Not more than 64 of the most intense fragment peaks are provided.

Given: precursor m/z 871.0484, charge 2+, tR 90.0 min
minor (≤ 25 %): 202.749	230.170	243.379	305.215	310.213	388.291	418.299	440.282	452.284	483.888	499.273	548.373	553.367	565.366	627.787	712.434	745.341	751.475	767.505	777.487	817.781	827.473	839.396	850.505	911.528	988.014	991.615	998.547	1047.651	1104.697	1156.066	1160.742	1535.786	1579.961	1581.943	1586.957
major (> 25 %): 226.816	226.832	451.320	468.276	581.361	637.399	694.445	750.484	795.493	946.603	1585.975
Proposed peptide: [+304.2071]-YILTPVLWK[+304.2071] (99%)
PTMs: a TMTpro tag on the N-terminus and a TMTpro tag on K9
Calculated mass: 1740.0835 Da
Mass error: -0.7 ppm
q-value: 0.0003
Precursor neutral mass: 1740.082 Da
Order not fixed by the main ion series: P5-V6
Explained peaks: tag ion at 305.22 | internal PVL at 310.21 | a1 at 440.28 | y1 at 451.32 | b1 at 468.28 | a2 at 553.37 | b2 at 581.36 | y2 at 637.40 | b3 at 694.45 | y3 at 750.48 | b4-H2O at 777.49 | b4 at 795.49 | y5 at 946.60 | b6 at 991.62 | y6 at 1047.65 | b7 at 1104.70 | y7 at 1160.74

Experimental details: Proteins were cut into peptides with trypsin. Instrument | Orbitrap Fusion Lumos.